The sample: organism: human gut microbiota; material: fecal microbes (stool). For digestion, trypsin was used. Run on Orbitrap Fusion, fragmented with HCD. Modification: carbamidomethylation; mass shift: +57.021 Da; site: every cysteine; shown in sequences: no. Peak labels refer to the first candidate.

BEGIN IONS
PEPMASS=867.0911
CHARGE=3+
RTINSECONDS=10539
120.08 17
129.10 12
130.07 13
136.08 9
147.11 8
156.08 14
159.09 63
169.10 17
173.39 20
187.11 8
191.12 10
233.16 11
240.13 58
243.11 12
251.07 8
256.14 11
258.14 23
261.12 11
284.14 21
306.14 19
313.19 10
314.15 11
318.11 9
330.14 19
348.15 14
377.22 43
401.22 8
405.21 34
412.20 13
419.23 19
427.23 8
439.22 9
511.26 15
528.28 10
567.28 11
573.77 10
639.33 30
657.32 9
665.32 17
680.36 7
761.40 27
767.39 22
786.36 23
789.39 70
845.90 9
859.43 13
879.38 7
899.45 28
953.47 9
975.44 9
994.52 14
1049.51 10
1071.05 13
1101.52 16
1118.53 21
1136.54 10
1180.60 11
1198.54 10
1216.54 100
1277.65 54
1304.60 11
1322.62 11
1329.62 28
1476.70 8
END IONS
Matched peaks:
789.39 b8
159.09 imm. W
1277.65 y10
405.21 internal-LQY
639.33 y10++
761.40 a8
258.14 y2-H2O
767.39 y6
1118.53 b11-H2O
284.14 y4++
330.14 internal-PYS-H2O
511.26 internal-PWQV
348.15 internal-PYS
994.52 y8
412.20 internal-PWQ
129.10 y1-H2O
1180.60 y9
1304.60 b12-H2O
1322.62 b12
567.28 y4
1136.54 b11
1049.51 b10
439.22 y3
136.08 imm. Y
147.11 y1
680.36 y5
Candidate sequences:
  VVHGED(-18.01)AVPYSWPWQVSLQYEK (65%)
  VVHGE(-18.01)DAVPYSWPWQVSLQYEK (25%)
The peaks do not settle the modification site.
Neutral mass: 2598.251 Da